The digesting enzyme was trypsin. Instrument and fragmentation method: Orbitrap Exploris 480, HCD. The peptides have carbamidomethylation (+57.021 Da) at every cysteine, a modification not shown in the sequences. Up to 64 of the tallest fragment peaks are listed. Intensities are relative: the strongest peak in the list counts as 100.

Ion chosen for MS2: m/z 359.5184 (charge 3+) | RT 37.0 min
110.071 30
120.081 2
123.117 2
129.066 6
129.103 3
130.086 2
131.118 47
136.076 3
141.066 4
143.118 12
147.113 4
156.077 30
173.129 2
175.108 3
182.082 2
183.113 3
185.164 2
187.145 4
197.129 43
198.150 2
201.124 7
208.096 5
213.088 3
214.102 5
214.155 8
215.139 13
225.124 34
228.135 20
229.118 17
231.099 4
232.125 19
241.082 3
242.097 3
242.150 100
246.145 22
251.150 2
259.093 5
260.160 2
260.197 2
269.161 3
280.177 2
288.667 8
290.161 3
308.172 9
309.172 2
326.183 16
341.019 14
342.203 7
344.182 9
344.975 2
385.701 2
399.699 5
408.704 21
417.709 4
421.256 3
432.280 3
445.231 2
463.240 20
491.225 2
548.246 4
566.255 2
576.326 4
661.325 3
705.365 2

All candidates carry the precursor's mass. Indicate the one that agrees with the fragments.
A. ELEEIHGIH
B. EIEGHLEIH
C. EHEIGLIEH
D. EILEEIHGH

Select A (ELEEIHGIH). b and y ion matches: 9 for A, 5 for B, 2 for C and 4 for D.

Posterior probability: 99%
What each peak is: immonium H 110.071, y1 156.077, a2 215.139, b2-H2O 225.124, y4 2+ 232.125, y2-H2O 251.150, y2 269.161, y5 2+ 288.667, y3-H2O 308.172, y3 326.183, a3 344.182, y7-H2O 2+ 408.704, y7 2+ 417.709, internal IHGI 421.256, y4-H2O 445.231, y4 463.240, y5 576.326, y6 705.365